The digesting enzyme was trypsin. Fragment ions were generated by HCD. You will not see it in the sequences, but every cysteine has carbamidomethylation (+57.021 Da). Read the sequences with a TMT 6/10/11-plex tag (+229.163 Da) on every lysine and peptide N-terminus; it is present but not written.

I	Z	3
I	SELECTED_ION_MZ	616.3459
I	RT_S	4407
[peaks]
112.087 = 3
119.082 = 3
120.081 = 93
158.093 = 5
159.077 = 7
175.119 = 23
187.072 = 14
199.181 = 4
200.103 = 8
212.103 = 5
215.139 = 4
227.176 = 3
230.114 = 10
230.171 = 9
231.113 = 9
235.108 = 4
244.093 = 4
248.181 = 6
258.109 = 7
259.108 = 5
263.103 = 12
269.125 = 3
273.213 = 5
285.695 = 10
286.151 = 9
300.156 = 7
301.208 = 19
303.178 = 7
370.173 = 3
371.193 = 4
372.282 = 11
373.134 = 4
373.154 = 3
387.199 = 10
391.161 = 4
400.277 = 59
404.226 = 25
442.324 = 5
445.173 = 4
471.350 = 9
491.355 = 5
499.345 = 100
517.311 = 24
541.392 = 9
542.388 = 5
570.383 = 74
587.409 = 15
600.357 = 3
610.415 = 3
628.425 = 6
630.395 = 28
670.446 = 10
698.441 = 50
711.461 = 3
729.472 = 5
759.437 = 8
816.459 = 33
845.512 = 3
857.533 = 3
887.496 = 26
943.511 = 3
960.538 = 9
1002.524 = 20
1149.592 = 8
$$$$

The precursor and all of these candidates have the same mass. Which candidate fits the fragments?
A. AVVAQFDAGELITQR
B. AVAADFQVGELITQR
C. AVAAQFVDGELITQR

A
For the b and y ions, the match counts are 17 for A, 9 for B and 9 for C.

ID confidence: very strong
Peak labels:
y1: 175.12
y2: 303.18
y3: 404.23
y4: 517.31
y5: 630.40
y6: 759.44
y7: 816.46
y8: 887.50
y9: 1002.52
y10: 1149.59
b1: 301.21
b2: 400.28
b3: 499.35
b4: 570.38
b5: 698.44
b6: 845.51
b7: 960.54
y1-NH3: 158.09
y2-NH3: 286.15
y3-NH3: 387.20
b7-NH3: 943.51
a1: 273.21
a2: 372.28
a3: 471.35
a4: 542.39
a5: 670.45
int(DA-CO): 159.08
int(DA): 187.07
int(LI-CO): 199.18
int(AQ): 200.10
int(TQ-H2O): 212.10
int(IT): 215.14
int(LI): 227.18
int(TQ): 230.11
int(FD-CO): 235.11
int(DAG): 244.09
int(AGE): 258.11
int(FD): 263.10
int(GEL): 300.16
int(AGEL): 371.19
int(DAGE): 373.13
int(QFD): 391.16
immonium R-NH3: 112.09
immonium F: 120.08
intact tag: 230.17